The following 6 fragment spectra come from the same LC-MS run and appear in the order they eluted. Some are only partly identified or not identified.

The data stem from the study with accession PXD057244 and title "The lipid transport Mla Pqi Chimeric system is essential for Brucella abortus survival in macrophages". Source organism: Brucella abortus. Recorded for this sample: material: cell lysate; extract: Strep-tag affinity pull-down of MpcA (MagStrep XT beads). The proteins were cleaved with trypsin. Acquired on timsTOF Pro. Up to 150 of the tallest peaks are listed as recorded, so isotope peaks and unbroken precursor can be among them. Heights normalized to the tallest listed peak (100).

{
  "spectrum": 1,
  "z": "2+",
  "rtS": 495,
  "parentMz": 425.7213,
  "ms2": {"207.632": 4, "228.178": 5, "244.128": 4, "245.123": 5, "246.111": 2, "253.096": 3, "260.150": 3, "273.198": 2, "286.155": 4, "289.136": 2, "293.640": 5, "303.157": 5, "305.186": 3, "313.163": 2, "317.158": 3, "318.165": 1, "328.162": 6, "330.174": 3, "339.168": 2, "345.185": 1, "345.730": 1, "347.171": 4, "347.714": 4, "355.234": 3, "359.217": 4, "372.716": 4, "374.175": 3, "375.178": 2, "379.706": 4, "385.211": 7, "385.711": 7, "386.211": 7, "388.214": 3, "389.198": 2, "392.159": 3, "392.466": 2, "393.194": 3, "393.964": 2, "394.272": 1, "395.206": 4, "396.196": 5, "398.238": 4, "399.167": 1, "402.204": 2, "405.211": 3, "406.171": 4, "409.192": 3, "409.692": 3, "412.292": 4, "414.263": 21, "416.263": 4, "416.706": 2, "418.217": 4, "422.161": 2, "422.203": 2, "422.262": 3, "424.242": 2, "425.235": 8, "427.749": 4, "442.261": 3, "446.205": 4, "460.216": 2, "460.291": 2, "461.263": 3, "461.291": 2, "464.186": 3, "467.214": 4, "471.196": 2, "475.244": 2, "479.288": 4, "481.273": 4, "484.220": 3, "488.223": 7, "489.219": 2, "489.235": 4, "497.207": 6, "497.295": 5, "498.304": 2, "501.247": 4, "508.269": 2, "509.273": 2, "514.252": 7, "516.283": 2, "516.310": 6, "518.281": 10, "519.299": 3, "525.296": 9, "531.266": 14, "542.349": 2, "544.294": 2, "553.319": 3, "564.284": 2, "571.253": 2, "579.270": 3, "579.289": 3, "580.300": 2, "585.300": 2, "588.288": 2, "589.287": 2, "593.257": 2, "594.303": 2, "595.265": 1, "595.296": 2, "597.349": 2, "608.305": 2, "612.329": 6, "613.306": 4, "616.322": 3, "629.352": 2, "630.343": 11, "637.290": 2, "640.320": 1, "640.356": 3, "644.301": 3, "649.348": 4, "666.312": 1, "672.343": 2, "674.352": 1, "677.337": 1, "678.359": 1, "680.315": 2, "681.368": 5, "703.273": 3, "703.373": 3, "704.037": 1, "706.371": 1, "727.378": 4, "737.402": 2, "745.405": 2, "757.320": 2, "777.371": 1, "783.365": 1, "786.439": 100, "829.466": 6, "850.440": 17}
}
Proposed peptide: none found

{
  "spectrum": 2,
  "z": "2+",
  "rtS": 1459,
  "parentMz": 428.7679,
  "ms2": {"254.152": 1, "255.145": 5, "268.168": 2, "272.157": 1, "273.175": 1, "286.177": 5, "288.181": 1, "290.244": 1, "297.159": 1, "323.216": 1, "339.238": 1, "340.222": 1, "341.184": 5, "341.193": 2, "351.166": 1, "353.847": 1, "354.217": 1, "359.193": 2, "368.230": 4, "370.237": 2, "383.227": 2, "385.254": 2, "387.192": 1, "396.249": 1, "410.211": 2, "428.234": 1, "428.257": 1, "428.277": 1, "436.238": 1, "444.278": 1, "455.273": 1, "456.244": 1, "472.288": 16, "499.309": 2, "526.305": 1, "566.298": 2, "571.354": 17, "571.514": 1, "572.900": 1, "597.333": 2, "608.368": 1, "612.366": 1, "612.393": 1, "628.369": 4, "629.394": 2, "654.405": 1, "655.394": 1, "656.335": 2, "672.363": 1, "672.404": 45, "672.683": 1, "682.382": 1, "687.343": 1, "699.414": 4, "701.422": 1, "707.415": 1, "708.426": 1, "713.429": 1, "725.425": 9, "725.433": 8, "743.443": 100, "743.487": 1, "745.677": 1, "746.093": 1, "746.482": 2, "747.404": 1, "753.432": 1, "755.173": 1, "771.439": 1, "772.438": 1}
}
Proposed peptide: no peptide assigned

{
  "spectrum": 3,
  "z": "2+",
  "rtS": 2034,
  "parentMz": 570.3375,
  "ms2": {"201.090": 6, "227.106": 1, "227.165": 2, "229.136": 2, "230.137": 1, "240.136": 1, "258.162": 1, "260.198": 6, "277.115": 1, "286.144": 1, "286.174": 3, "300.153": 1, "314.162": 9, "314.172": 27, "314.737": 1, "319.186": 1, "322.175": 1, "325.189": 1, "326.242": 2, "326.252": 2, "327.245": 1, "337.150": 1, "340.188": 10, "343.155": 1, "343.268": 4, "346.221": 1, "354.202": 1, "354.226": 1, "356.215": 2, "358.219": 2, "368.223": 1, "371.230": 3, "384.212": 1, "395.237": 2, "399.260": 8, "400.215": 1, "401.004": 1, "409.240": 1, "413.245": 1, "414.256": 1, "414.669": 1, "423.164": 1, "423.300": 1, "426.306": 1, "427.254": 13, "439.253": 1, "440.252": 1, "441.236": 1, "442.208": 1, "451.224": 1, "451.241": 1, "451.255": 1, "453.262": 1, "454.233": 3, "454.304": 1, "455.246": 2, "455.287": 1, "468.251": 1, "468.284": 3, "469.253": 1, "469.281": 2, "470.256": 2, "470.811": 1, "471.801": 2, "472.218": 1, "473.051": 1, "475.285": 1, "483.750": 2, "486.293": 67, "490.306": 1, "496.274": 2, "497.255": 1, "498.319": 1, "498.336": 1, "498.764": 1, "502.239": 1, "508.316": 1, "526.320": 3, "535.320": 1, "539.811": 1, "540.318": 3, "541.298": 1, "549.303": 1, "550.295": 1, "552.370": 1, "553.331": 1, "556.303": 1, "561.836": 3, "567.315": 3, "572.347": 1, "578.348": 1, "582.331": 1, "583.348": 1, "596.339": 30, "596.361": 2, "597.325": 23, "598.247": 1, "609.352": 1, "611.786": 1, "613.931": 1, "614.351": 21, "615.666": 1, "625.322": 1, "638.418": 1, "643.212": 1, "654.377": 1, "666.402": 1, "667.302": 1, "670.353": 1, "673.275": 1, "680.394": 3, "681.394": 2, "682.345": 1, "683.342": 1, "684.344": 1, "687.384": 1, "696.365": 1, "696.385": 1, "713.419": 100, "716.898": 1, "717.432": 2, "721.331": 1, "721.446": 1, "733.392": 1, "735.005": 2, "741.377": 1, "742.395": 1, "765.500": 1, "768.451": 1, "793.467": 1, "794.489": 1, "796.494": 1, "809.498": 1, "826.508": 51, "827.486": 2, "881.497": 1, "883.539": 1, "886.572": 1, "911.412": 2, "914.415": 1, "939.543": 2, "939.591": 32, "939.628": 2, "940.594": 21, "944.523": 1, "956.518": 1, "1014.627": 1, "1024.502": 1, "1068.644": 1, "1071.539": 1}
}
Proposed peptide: none found

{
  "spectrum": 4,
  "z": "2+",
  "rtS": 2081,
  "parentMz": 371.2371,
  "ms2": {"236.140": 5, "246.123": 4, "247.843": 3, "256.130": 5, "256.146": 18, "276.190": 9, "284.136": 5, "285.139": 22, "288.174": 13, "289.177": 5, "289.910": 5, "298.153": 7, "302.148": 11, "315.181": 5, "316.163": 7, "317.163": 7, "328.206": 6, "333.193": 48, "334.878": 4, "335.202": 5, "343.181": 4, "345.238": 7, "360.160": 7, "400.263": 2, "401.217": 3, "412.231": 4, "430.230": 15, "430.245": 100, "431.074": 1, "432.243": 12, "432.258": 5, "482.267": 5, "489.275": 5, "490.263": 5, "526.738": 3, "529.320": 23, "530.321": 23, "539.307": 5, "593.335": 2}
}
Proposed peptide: no confident match

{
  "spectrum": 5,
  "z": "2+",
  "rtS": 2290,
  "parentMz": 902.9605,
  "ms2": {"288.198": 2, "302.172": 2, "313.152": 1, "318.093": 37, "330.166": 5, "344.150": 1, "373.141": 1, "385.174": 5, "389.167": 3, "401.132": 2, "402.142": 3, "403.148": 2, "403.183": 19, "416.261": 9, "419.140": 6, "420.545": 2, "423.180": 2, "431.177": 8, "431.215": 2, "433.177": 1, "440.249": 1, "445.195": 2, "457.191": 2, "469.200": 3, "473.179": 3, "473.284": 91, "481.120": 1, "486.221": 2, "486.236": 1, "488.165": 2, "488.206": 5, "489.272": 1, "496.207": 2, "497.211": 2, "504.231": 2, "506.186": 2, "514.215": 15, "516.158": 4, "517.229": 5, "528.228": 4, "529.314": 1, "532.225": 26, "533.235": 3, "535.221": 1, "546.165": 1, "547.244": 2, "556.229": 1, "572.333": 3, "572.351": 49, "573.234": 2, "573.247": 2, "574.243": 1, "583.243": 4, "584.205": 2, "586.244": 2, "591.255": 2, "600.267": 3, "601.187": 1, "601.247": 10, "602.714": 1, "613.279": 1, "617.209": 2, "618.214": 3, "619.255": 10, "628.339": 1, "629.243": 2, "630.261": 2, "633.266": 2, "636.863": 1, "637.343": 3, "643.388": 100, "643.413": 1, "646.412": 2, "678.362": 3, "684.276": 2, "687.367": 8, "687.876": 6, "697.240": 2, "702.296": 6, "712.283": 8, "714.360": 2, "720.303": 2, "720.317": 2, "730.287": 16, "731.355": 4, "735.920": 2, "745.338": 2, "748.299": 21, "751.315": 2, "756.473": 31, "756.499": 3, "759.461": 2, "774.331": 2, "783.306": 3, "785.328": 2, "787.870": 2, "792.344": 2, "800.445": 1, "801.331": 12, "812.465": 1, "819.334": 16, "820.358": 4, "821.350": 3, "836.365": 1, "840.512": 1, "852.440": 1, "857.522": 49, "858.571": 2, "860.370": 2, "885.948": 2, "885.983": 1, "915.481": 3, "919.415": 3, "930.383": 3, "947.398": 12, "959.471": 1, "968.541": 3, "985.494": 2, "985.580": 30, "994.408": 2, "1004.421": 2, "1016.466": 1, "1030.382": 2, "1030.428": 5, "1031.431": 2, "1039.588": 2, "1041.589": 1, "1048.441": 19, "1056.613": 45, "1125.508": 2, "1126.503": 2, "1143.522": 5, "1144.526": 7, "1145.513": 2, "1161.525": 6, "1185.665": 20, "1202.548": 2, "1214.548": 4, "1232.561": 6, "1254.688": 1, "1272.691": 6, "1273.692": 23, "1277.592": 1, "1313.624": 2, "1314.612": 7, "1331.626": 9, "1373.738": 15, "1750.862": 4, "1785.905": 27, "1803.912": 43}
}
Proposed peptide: unassigned
Part of the spectrum fits: SDDITSEAQTIAVGQLR/2 at m/z 902.46, with 318.093 -> b3, 416.261 -> y3, 431.177 -> b4, 473.284 -> y4, 532.225 -> b5, 572.351 -> y5, 619.255 -> b6, 643.388 -> y6, 748.299 -> b7, 756.473 -> y7, 819.334 -> b8, 857.522 -> y8, 947.398 -> b9, 985.580 -> y9, 1048.441 -> b10, 1056.613 -> y10, 1161.525 -> b11, 1185.665 -> y11, 1232.561 -> b12, 1272.691 -> y12, 1331.626 -> b13, 1373.738 -> y13

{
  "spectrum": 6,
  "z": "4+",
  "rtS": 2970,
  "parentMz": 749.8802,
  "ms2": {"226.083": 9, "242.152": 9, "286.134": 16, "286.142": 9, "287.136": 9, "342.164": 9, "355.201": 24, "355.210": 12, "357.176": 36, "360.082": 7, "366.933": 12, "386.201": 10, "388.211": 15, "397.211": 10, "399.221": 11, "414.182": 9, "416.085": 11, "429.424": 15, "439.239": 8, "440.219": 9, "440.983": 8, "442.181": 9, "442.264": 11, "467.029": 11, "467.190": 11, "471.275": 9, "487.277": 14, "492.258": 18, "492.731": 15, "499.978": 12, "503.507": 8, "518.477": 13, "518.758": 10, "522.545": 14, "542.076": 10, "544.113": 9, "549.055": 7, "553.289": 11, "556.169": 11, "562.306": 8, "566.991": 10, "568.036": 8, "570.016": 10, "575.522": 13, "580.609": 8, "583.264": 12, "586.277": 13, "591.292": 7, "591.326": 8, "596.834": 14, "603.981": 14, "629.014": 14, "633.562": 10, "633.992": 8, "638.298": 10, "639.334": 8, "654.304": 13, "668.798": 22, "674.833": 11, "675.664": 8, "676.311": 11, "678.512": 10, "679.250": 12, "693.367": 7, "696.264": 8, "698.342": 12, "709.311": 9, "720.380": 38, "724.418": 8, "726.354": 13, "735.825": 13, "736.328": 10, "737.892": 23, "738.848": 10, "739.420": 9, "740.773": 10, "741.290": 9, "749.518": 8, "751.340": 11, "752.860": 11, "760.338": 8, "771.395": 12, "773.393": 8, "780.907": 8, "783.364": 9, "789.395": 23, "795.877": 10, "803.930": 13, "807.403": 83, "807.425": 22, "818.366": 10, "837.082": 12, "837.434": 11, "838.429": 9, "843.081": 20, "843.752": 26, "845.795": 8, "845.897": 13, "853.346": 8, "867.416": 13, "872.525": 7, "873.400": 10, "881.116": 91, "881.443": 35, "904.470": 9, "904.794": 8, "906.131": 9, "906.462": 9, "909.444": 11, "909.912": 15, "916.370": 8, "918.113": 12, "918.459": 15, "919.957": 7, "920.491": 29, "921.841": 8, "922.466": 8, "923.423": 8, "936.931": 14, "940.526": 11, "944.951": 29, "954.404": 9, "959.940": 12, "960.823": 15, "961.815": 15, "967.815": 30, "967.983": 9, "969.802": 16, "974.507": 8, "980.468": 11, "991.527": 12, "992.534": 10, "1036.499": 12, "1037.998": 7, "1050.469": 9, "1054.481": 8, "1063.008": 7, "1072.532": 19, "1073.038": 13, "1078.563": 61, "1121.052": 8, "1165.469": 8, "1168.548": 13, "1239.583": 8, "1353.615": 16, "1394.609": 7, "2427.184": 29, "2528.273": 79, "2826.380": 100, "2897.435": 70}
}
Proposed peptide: unknown